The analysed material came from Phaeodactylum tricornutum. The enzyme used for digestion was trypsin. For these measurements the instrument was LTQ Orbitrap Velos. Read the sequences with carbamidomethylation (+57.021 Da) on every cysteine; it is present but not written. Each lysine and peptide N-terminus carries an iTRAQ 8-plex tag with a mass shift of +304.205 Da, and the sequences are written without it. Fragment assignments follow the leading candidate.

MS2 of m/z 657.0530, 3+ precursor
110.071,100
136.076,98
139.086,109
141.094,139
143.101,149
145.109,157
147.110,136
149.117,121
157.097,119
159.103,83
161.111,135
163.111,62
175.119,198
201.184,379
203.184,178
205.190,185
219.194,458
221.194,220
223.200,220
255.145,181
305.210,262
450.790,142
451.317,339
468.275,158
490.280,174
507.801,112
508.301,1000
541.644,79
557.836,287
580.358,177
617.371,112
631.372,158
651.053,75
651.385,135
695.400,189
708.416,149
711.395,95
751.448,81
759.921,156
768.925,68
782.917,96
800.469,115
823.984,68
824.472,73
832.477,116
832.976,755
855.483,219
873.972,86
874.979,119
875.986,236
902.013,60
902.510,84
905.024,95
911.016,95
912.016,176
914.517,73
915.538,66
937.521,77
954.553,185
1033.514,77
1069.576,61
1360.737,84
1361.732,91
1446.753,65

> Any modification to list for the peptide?
Nope.

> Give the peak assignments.
y1 (451.317), y2 (580.358), y3 (708.416), y4 (855.483), y5 (954.553), y6 (1069.576), y7²⁺ (751.448), b1 (468.275), b2²⁺ (450.790), b3²⁺ (508.301), b4²⁺ (557.836), b5²⁺ (631.372), b6²⁺ (695.400), b7²⁺ (759.921), y5-NH3 (937.521), precursor-H2O³⁺ (651.053), imm(Y) (136.076), tag ion (305.210), precursor-H2O³⁺ M+1 (651.385)

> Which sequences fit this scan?
YKDVFQEK
Confidence in the match: 99%
Close rivals: none close

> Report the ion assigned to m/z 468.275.
The signal at m/z 468.275 corresponds to b1, namely the first residue (Y), charge 1+.